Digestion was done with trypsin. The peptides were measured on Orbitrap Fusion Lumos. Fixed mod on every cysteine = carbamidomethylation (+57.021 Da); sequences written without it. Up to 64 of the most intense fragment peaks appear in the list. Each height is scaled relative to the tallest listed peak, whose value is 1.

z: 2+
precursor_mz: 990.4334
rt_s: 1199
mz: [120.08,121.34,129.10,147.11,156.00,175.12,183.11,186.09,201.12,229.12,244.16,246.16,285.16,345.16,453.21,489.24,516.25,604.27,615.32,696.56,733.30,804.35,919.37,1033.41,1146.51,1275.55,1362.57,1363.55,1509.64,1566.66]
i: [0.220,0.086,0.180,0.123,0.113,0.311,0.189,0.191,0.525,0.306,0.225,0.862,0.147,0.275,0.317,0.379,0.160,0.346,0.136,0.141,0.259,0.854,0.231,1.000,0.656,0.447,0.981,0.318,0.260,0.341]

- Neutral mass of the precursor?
  1978.852 Da, from (m/z − 1.00728) × 2.

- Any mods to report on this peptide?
  Nope.

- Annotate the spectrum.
  120.08 (Imm-F), 175.12 (y1), 186.09 (int. AN), 201.12 (a2), 229.12 (b2), 246.16 (y2), 285.16 (int. VAN), 453.21 (b5-H2O), 489.24 (y4), 604.27 (y5), 733.30 (y6), 804.35 (y7), 919.37 (y8), 1033.41 (y9), 1146.51 (y10), 1275.55 (y11), 1362.57 (y12), 1509.64 (y13), 1566.66 (y14)

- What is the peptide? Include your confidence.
  EVANGFSELNDAEDQDAR
Certainty: confident, 99%

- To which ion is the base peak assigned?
  The peak at m/z 1033.41 is assigned to y9, which represents the last 9 residues (NDAEDQDAR), charge 1+.

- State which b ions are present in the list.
  b2.

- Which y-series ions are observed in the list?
  y1, y2, y4, y5, y6, y7, y8, y9, y10, y11, y12, y13 and y14.

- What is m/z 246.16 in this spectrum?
  The ion y2 accounts for m/z 246.16: the last 2 residues (AR), charge 1+.